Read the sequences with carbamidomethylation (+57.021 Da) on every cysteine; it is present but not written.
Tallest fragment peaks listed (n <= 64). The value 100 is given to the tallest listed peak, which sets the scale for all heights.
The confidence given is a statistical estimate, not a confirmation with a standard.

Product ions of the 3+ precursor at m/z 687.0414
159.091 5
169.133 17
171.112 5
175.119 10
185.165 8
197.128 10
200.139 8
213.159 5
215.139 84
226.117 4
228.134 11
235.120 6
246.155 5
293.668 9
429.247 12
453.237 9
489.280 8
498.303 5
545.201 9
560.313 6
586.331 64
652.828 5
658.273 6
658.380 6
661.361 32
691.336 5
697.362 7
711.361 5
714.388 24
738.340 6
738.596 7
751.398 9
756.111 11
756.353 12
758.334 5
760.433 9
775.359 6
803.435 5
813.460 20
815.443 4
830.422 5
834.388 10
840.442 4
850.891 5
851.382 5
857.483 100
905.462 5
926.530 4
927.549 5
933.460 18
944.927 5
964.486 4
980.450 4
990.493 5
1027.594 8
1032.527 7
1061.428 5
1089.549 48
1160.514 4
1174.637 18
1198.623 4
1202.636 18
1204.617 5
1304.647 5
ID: AGVDRMFGVVGIPVTSLANR
Reliability: 99%
Chemical formula: C90H151N27O26S | Calculated mass: 2058.1044 Da | Bonds covered: 10 of 19 | Measured neutral mass: 2058.102 Da | Residues whose order the peaks leave open: A1-V3, D4-G8, S16-N19
Assigned peaks:
- y8+, 857.48
- b11+, 1089.55
- y6+, 661.36
- a12+, 1174.64
- b9+, 933.46
- b12+, 1202.64
- y8++, 429.25
- b3+, 228.13
- b8+, 834.39
- y1+, 175.12
- y7+, 760.43
- a3+, 200.14
- y10+, 1027.59
- b10+, 1032.53
- y5+, 560.31
- a9+, 905.46

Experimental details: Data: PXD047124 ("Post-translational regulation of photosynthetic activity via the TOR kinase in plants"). The sample was sourced from Nicotiana benthamiana. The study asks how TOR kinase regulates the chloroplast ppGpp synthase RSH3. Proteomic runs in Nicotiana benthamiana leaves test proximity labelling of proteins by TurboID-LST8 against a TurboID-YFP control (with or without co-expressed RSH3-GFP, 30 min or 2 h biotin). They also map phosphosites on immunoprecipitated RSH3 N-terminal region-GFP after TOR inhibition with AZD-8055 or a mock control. The sample: material: leaf; treatment: vehicle (DMSO). Enzyme: trypsin. Instrument = Q Exactive; fragmentation = HCD.